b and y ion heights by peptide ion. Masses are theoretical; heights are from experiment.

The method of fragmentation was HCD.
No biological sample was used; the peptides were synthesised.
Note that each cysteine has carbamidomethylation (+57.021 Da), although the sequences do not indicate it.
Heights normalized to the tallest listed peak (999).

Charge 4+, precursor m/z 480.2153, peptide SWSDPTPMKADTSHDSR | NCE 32
(175.119, 37) "y1"
(257.622, 99) "y4²⁺"
(262.151, 449) "y2"
(273.119, 4) "y7³⁺"
(274.119, 335) "b2"
(301.138, 33) "y5²⁺"
(351.662, 83) "y6²⁺"
(361.151, 13) "b3"
(377.178, 80) "y3"
(409.175, 13) "y7²⁺"
(415.528, 320) "y11³⁺"
(444.694, 40) "y8²⁺"
(449.210, 56) "y12³⁺"
(476.178, 16) "b4"
(481.561, 272) "y13³⁺"
(508.741, 232) "y9²⁺"
(514.237, 98) "y4"
(519.904, 47) "y14³⁺"
(548.914, 36) "y15³⁺"
(551.255, 6) "b10²⁺"
(573.230, 9) "b5"
(574.262, 146) "y10²⁺"
(601.269, 66) "y5"
(622.788, 999) "y11²⁺"
(673.312, 169) "y12²⁺"
(702.317, 106) "y6"
(721.838, 135) "y13²⁺"
(779.352, 10) "y14²⁺"
(817.344, 96) "y7"
(822.868, 9) "y15²⁺"
(888.381, 191) "y8"
(1016.476, 85) "y9"
(1147.516, 25) "y10"
(1244.569, 25) "y11"

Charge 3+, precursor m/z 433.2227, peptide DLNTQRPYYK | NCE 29
(147.113, 999) "y1"
(229.118, 917) "b2"
(310.176, 668) "y2"
(363.700, 32) "y5²⁺"
(427.730, 65) "y6²⁺"
(478.253, 217) "y7²⁺"
(535.275, 730) "y8²⁺"
(570.292, 63) "y4"
(854.452, 33) "y6"

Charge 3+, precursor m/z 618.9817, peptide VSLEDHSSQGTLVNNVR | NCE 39
(175.119, 400) "y1"
(187.108, 299) "b2"
(274.187, 90) "y2"
(388.230, 156) "y3"
(502.273, 918) "y4"
(601.342, 999) "y5"
(656.342, 66) "y12²⁺"
(681.320, 90) "b6"
(713.855, 23) "y13²⁺"
(714.426, 532) "y6"
(768.352, 65) "b7"
(778.377, 48) "y14²⁺"
(815.473, 169) "y7"
(834.919, 54) "y15²⁺"
(855.384, 23) "b8"
(872.495, 512) "y8"
(878.435, 70) "y16²⁺"
(1000.553, 141) "y9"
(1040.464, 54) "b10"
(1087.585, 302) "y10"
(1141.512, 43) "b11"
(1174.617, 452) "y11"

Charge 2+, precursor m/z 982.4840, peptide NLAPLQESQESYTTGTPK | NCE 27
(147.113, 4) "y1"
(228.134, 311) "b2"
(244.166, 110) "y2"
(299.171, 221) "b3"
(345.213, 24) "y3"
(396.224, 19) "b4"
(402.235, 18) "y4"
(503.282, 29) "y5"
(509.308, 8) "b5"
(604.330, 47) "y6"
(637.367, 8) "b6"
(728.334, 45) "y13²⁺"
(766.409, 22) "b7"
(767.393, 19) "y7"
(784.876, 7) "y14²⁺"
(833.402, 999) "y15²⁺"
(854.425, 78) "y8"
(868.921, 331) "y16²⁺"
(983.468, 72) "y9"
(1111.527, 59) "y10"
(1198.559, 160) "y11"
(1327.601, 151) "y12"
(1455.660, 89) "y13"
(1568.744, 28) "y14"
(1665.797, 385) "y15"
(1736.834, 26) "y16"

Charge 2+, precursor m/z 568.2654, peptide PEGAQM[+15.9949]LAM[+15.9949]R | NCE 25
(175.119, 134) "y1"
(227.103, 845) "b2"
(284.124, 173) "b3"
(322.154, 98) "y2"
(355.161, 267) "b4"
(391.188, 45) "y6²⁺"
(393.191, 195) "y3"
(426.707, 7) "y7²⁺"
(455.218, 102) "y8²⁺"
(483.220, 143) "b5"
(506.276, 175) "y4"
(519.739, 216) "y9²⁺"
(630.255, 73) "b6"
(653.311, 219) "y5"
(743.339, 85) "b7"
(781.370, 300) "y6"
(814.376, 68) "b8"
(852.407, 90) "y7"
(909.428, 999) "y8"
(961.412, 38) "b9"
(1038.471, 246) "y9"

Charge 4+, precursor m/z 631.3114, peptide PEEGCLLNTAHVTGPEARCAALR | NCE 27
(175.119, 212) "y1"
(227.103, 711) "b2"
(356.145, 220) "b3"
(409.227, 559) "y7²⁺"
(479.918, 250) "y13³⁺"
(503.597, 113) "y14³⁺"
(522.274, 55) "y9²⁺"
(537.279, 75) "y15³⁺"
(550.785, 223) "y10²⁺"
(573.197, 83) "b5"
(575.293, 242) "y16³⁺"
(601.309, 999) "y11²⁺"
(611.780, 227) "b11²⁺"
(612.988, 140) "y17³⁺"
(650.683, 86) "y18³⁺"
(650.843, 708) "y12²⁺"
(661.314, 100) "b12²⁺"
(704.026, 59) "y19³⁺"
(719.373, 766) "y13²⁺"
(723.034, 401) "y20³⁺"
(754.891, 357) "y14²⁺"
(766.048, 538) "y21³⁺"
(788.875, 83) "b15²⁺"
(799.365, 178) "b7"
(805.415, 352) "y15²⁺"
(809.062, 238) "y22³⁺"
(853.396, 144) "b16²⁺"
(862.436, 656) "y16²⁺"
(918.979, 273) "y17²⁺"
(975.521, 109) "y18²⁺"
(1085.493, 71) "b10"

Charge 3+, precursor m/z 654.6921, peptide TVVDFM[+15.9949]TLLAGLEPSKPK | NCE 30
(201.123, 817) "b2"
(244.166, 285) "y2"
(278.676, 74) "y5²⁺"
(300.192, 62) "b3"
(428.250, 63) "y8²⁺"
(556.345, 510) "y5"
(685.388, 150) "y6"
(700.895, 104) "y13²⁺"
(774.429, 247) "y14²⁺"
(798.472, 104) "y7"
(831.942, 385) "y15²⁺"
(855.493, 529) "y8"
(881.476, 999) "y16²⁺"
(926.531, 472) "y9"
(1039.615, 271) "y10"
(1152.699, 105) "y11"

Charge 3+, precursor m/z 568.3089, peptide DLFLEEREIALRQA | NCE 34
(218.114, 12) "y2"
(229.118, 244) "b2"
(279.672, 2) "y5²⁺"
(374.215, 19) "y3"
(376.187, 67) "b3"
(478.785, 61) "y8²⁺"
(487.299, 40) "y4"
(489.271, 4) "b4"
(516.753, 2) "b8²⁺"
(543.307, 207) "y9²⁺"
(558.336, 100) "y5"
(607.828, 422) "y10²⁺"
(618.313, 2) "b5"
(664.370, 680) "y11²⁺"
(671.420, 25) "y6"
(737.904, 999) "y12²⁺"
(743.407, 4) "b12²⁺"
(794.446, 3) "y13²⁺"
(800.462, 19) "y7"
(903.457, 2) "b7"
(1032.500, 12) "b8"

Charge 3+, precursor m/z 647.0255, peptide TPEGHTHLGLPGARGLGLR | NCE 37
(175.119, 468) "y1"
(199.108, 209) "b2"
(288.203, 46) "y2"
(448.775, 194) "y9²⁺"
(505.317, 68) "y10²⁺"
(515.330, 124) "y5"
(522.231, 55) "b5"
(533.828, 684) "y11²⁺"
(590.370, 533) "y12²⁺"
(658.899, 999) "y13²⁺"
(709.423, 968) "y14²⁺"
(777.952, 269) "y15²⁺"
(806.463, 426) "y16²⁺"
(870.984, 415) "y17²⁺"
(896.542, 117) "y9"
(919.511, 92) "y18²⁺"
(1066.648, 49) "y11"

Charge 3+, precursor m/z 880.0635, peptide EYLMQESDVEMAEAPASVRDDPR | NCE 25
(272.172, 999) "y2"
(293.113, 267) "b2"
(406.197, 274) "b3"
(506.762, 45) "y9²⁺"
(537.238, 58) "b4"
(542.281, 60) "y10²⁺"
(642.321, 43) "y12²⁺"
(665.296, 45) "b5"
(707.841, 74) "y13²⁺"
(772.362, 71) "y14²⁺"
(821.896, 71) "y15²⁺"
(881.371, 51) "b7"
(922.926, 374) "y17²⁺"
(987.447, 360) "y18²⁺"
(1051.476, 393) "y19²⁺"
(1116.997, 302) "y20²⁺"
(1173.539, 161) "y21²⁺"

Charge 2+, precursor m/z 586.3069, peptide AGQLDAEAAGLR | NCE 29
(129.066, 206) "b2"
(175.119, 86) "y1"
(257.124, 999) "b3"
(288.203, 26) "y2"
(308.674, 2) "y6²⁺"
(344.193, 4) "y7²⁺"
(345.224, 209) "y3"
(370.208, 170) "b4"
(401.706, 5) "y8²⁺"
(416.262, 210) "y4"
(458.248, 15) "y9²⁺"
(485.235, 105) "b5"
(487.299, 411) "y5"
(522.278, 53) "y10²⁺"
(550.788, 18) "y11²⁺"
(556.273, 42) "b6"
(616.341, 366) "y6"
(685.315, 22) "b7"
(687.378, 488) "y7"
(756.352, 15) "b8"
(802.405, 999) "y8"
(827.389, 9) "b9"
(884.411, 3) "b10"
(915.489, 548) "y9"
(997.495, 2) "b11"
(1043.548, 11) "y10"
(1100.569, 7) "y11"